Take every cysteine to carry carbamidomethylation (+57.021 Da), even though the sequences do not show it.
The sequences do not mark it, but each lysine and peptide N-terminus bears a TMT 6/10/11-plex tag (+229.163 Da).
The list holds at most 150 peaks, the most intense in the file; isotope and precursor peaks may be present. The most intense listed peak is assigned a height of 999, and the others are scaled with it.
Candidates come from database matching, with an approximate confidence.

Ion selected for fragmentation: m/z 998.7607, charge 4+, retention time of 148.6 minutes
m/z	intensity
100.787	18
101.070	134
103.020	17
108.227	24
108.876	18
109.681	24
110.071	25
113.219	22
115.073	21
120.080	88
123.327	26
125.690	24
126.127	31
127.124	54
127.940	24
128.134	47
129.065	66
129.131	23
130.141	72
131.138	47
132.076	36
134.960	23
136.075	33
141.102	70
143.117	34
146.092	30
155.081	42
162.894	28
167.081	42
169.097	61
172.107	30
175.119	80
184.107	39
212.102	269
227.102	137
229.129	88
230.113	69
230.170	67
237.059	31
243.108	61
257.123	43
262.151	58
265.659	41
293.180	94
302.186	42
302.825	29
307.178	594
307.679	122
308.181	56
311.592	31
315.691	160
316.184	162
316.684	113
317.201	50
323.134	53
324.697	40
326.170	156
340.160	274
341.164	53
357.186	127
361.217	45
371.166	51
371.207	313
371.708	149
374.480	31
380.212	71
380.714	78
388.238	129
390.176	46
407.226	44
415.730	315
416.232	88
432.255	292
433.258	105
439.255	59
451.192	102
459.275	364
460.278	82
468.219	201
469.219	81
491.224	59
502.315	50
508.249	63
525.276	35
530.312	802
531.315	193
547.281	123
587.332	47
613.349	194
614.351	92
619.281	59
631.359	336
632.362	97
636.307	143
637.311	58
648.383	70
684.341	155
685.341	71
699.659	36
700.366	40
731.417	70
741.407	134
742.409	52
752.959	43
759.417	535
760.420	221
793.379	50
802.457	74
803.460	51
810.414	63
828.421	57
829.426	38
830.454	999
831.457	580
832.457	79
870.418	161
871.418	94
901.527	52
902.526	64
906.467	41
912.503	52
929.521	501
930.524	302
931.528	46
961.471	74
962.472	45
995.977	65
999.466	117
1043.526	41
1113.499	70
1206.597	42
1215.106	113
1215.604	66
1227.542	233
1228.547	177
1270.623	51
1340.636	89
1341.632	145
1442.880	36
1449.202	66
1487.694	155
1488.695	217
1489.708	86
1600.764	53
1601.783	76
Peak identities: 830.454 b7, 530.312 b4, 831.457 b7 isotope, 759.417 b6, 929.521 b8, 459.275 b3, 631.359 b5, 930.524 b8 isotope, 432.255 y4, 340.160 int PNQ, 212.102 int PN, 1227.542 y10, 760.420 b6 isotope, 1488.695 y12 isotope, 468.219 int PNQQ, 613.349 b5-H2O, 531.315 b4 isotope, 1228.547 y10 isotope, 870.418 y7, 326.170 int PEV, 1487.694 y12, 684.341 y6, 1341.632 y11 isotope, 636.307 int PAPNQQ, 227.102 int PE, 741.407 b6-H2O, 101.070 immonium Q, 388.238 b2, 547.281 y5, 433.258 y4 isotope, 632.362 b5 isotope, 871.418 y7 isotope, 614.351 b5-H2O isotope, 1340.636 y11, 120.080 immonium F, 229.129 int QQ-CO, 1489.708 y12 2nd isotope, 460.278 b3 isotope, 469.219 int PNQQ isotope, 175.119 y1, 832.457 b7 2nd isotope, 802.457 a7, 130.141 tag reporter, 685.341 y6 isotope, 141.102 int PA-CO, 1113.499 y9, 731.417 a6, 230.113 int TQ, 230.170 tag ion, 508.249 int PAPNQ, 243.108 int NQ, 169.097 int PA, 439.255 int PEVL, 491.224 y8-H2O 2+, 637.311 int PAPNQQ isotope, 262.151 y2, 127.124 tag reporter, 341.164 int PNQ isotope, 901.527 a8, 742.409 b6-H2O isotope, 912.503 b8-NH3, 371.166 int NQQ, 803.460 a7 isotope, 502.315 a4, 317.201 b1, 128.134 tag reporter, 131.138 tag reporter, 931.528 b8 2nd isotope, 390.176 int FNQ, 361.217 y3, 257.123 int QQ, 700.366 int PEVLFN, 184.107 int PN-CO, 126.127 tag reporter, 172.107 y3-H2O 2+, 110.071 immonium H, 129.131 tag reporter
Top hit: SAAATQAVPAPNQQPEVLFNQIFINNEWHDAVSR, 99%
Modified residues: only the fixed ones | Monoisotopic mass: 3991.0180 Da | Share of listed intensity explained: 70% | Cleavages seen: 19 of 33 | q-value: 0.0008 | Neutral mass: 3991.014 Da | Specificity: one end was not made by the enzyme | Stretches of unproven order: P9-I22, N26-E27

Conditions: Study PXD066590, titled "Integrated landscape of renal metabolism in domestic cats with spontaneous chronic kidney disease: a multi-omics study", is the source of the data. organism=Felis catus. Sample conditions: material: kidney cortex. Protease: trypsin. Recorded on Orbitrap Fusion Lumos.